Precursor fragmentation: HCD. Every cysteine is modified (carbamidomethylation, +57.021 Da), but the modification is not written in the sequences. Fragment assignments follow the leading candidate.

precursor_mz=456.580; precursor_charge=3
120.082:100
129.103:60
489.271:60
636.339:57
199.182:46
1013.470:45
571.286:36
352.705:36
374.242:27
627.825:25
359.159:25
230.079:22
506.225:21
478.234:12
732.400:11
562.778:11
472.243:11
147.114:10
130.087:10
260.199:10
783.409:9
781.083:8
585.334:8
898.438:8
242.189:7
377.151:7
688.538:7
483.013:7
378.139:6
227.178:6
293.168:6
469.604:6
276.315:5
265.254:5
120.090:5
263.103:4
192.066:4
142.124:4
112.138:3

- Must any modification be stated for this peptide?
  No modification to report.

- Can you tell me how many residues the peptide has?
  The peptide has 11 residues.

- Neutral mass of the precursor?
  1366.718 Da. Working: subtract the proton mass 1.00728 from the m/z, then multiply by 3.

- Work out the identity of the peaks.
  F immonium (120.082), y1-H2O (129.103), y1-NH3 (130.087), y1 (147.114), a2 (199.182), b2 (227.178), DN internal (230.079), y2-H2O (242.189), y2 (260.199), DF internal (263.103), b5^2 (293.168), KDD internal (359.159), y3 (374.242), FDN internal (377.151), y4-NH3 (472.243), y4 (489.271), KDDF internal (506.225), y9-NH3^2 (562.778), y9^2 (571.286), b5 (585.334), y10^2 (627.825), y5 (636.339), b6 (732.400), y6 (783.409), y7 (898.438), y8 (1013.470)

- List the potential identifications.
  1. LIKDDFFDNIK (99%)

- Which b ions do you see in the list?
  b2, b5 and b6.

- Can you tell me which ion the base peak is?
  m/z 120.082 corresponds to F immonium, i.e. the immonium ion of phenylalanine.

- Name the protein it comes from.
  snRNA-activating protein complex subunit 1 (SNAPC1, Q16533), residues 207 to 217.

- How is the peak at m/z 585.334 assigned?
  You are looking at b5 at m/z 585.334, which corresponds to the first 5 residues (LIKDD), charge 1+.